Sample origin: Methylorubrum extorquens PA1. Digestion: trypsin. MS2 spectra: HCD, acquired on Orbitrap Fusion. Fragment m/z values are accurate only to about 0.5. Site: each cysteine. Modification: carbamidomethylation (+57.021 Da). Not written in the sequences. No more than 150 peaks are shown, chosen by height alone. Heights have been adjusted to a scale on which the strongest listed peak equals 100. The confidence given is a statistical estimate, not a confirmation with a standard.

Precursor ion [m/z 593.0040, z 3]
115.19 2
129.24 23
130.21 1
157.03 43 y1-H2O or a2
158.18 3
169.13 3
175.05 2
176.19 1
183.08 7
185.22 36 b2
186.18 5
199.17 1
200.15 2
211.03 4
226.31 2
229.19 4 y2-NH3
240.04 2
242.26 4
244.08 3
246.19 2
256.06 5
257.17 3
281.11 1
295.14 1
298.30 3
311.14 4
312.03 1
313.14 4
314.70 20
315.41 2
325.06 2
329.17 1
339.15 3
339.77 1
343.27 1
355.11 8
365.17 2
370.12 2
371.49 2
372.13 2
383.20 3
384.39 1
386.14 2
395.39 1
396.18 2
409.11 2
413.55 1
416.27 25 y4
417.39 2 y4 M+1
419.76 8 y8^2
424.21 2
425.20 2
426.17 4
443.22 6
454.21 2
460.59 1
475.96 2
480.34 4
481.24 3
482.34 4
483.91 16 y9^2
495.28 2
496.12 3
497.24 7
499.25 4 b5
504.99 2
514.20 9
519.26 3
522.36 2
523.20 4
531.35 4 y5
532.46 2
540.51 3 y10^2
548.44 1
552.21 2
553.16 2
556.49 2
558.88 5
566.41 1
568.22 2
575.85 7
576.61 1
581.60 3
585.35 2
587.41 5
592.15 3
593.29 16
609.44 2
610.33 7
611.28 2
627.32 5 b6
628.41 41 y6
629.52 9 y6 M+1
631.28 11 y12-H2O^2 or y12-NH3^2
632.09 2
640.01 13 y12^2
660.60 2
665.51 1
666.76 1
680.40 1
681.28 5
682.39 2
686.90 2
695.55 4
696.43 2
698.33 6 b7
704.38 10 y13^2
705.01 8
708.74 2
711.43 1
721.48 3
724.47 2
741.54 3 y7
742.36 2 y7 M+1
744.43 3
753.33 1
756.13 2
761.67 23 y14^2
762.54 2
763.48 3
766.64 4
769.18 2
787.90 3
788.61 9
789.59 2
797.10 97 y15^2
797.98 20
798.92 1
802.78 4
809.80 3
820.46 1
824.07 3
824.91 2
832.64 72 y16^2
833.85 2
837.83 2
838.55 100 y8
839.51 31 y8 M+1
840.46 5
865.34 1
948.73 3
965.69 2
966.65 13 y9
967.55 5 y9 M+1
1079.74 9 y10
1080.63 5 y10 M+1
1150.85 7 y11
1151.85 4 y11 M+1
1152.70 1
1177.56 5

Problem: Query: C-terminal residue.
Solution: R, that is, arginine.

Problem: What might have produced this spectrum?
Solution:
#1 LAANEQALKPLPDAVAR - 0.99

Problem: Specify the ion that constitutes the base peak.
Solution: mz=838.55; ion=y8; description=the last 8 residues (PLPDAVAR), charge 1+

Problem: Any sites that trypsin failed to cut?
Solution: The peptide contains none.

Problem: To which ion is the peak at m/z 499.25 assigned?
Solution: m/z 499.25 is identified as b5, representing the first 5 residues (LAANE), charge 1+.

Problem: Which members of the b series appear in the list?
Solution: b2, b5, b6 and b7.